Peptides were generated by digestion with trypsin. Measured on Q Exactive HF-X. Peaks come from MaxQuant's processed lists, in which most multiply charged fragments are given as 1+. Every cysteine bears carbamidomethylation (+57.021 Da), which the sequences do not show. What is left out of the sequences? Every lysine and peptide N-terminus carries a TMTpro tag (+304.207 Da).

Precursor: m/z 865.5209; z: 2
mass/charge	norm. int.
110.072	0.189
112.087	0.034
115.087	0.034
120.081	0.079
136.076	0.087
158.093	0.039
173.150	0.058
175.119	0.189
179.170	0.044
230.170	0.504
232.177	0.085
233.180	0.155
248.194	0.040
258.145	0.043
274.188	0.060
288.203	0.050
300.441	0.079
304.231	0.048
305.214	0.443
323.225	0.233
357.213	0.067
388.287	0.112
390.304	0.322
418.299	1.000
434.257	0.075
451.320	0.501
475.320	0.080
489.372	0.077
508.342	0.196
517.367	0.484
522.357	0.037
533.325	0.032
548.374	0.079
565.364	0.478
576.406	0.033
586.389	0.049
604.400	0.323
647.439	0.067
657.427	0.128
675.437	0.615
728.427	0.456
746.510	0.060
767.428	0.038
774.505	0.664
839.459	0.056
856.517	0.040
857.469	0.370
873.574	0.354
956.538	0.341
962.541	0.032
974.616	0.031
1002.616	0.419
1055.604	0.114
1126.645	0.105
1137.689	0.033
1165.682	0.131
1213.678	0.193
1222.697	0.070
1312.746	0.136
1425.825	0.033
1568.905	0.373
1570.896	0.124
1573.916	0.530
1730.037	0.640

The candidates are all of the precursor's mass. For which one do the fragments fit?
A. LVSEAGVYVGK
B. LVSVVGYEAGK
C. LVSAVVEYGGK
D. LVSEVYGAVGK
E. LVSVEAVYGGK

Answer: C, LVSAVVEYGGK.

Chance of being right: 0.99
Fragment matches: 136.076 Imm-Y | 258.145 int VSA | 305.214 whole tag | 357.213 int VSAV | 390.304 a1 | 418.299 b1 | 451.320 y1 | 489.372 a2 | 508.342 y2 | 517.367 b2 | 565.364 y3 | 576.406 a3 | 586.389 b3-H2O | 604.400 b3 | 647.439 a4 | 657.427 b4-H2O | 675.437 b4 | 728.427 y4 | 746.510 a5 | 774.505 b5 | 839.459 y5-H2O | 856.517 precursor-H2O^2 | 857.469 y5 | 873.574 b6 | 956.538 y6 | 974.616 a7 | 1002.616 b7 | 1055.604 y7 | 1126.645 y8 | 1137.689 a8 | 1165.682 b8 | 1213.678 y9 | 1222.697 b9 | 1312.746 y10 | 1730.037 precursor